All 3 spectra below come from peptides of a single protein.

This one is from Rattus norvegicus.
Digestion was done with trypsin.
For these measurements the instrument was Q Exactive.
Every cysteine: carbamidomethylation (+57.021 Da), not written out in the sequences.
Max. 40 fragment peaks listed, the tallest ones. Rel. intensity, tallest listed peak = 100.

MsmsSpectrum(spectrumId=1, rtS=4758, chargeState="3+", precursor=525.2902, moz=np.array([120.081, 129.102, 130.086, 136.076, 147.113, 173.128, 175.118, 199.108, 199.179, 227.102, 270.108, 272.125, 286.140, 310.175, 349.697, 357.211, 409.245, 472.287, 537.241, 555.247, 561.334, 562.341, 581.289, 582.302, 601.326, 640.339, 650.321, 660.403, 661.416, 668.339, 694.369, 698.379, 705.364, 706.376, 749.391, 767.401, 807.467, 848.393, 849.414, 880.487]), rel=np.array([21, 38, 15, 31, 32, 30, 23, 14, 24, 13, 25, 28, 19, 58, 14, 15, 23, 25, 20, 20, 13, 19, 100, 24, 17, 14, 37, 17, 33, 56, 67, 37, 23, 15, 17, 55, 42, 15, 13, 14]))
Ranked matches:
1) ATGHSTLVLIGDVYK (confidence 99%)
Annotated peaks: 129.102 y1-H2O; 130.086 y1-NH3; 136.076 Imm-Y; 147.113 y1; 272.125 int(GDV); 286.140 int(IGD); 310.175 y2; 409.245 y3; 537.241 b6-H2O; 555.247 b6; 581.289 y5; 640.339 a7; 650.321 b7-H2O; 668.339 b7; 694.369 y6; 705.364 b14-H2O 2+; 749.391 b8-H2O; 767.401 b8; 807.467 y7; 880.487 b9

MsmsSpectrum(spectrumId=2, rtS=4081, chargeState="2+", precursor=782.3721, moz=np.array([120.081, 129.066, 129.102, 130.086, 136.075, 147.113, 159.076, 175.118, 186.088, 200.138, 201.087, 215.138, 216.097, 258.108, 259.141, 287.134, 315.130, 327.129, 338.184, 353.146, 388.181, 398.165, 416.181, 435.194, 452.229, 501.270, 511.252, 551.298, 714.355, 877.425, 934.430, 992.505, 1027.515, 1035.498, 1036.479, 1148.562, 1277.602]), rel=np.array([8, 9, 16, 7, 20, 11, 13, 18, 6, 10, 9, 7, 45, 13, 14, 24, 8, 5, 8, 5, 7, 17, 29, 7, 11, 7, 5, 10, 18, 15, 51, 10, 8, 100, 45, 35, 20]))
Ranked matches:
1) TGGAEITGYYVNYR (confidence 99%)
Annotated peaks: 129.066 int(GA); 136.075 Imm-Y; 159.076 b2; 175.118 y1; 186.088 int(GGA); 201.087 int(AE); 215.138 int(IT); 216.097 b3; 258.108 int(GAE); 259.141 a4; 287.134 b4; 315.130 int(GGAE); 338.184 y2; 388.181 a5; 398.165 b5-H2O; 416.181 b5; 435.194 y3-NH3; 452.229 y3; 511.252 b6-H2O; 551.298 y4; 714.355 y5; 877.425 y6; 934.430 y7; 1035.498 y8; 1148.562 y9; 1277.602 y10

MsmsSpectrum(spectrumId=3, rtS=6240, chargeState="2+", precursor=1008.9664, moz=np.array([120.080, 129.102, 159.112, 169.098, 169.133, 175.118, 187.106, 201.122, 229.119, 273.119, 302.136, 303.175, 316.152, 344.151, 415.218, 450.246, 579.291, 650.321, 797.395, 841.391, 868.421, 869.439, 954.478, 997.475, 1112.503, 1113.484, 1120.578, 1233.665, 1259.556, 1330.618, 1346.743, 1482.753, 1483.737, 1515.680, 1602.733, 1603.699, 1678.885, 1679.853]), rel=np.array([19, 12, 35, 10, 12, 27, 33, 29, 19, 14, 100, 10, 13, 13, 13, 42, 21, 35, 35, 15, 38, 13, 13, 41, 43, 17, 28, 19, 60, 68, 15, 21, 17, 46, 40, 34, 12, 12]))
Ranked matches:
1) SVDLSGQAFDEAFAEFQR (confidence 99%)
Annotated peaks: 120.080 Imm-F; 159.112 a2; 169.098 b2-H2O; 175.118 y1; 187.106 b2; 201.122 int(LS); 229.119 int(DL); 273.119 int(SGQ); 302.136 b3; 303.175 y2; 316.152 int(DLS); 415.218 b4; 450.246 y3; 579.291 y4; 650.321 y5; 797.395 y6; 868.421 y7; 997.475 y8; 1112.503 y9; 1259.556 y10; 1330.618 y11; 1515.680 y13; 1602.733 y14

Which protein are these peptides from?
Myomesin-1 (Myom1, A0A8I6GBP8).